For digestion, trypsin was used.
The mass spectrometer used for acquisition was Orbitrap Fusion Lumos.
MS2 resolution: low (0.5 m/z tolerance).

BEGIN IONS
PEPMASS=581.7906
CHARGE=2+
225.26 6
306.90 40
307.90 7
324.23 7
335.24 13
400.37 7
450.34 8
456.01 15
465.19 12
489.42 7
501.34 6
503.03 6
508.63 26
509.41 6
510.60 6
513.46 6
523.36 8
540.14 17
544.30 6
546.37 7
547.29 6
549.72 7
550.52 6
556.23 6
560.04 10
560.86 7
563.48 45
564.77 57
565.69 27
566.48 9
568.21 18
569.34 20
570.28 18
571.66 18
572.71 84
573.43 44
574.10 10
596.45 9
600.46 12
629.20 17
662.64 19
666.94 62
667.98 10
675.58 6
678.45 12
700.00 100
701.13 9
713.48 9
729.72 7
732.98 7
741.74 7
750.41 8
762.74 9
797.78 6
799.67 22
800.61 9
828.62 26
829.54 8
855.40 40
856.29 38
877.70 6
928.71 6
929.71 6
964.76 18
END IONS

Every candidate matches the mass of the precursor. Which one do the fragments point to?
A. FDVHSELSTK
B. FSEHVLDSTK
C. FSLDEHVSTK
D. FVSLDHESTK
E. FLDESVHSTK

Selected: B, FSEHVLDSTK. Tally of matched b and y ions: 4 for A, 13 for B, 8 for C, 4 for D and 4 for E.

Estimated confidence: confident
Peaks accounted for: 335.24 -> y3; 400.37 -> y7(2+); 450.34 -> y4; 465.19 -> y8(2+); 501.34 -> b4; 508.63 -> y9(2+); 546.37 -> y5-NH3; 563.48 -> y5; 572.71 -> p-H2O(2+); 600.46 -> b5; 662.64 -> y6; 713.48 -> b6; 799.67 -> y7; 800.61 -> y7 M+1; 828.62 -> b7; 829.54 -> b7 M+1; 928.71 -> y8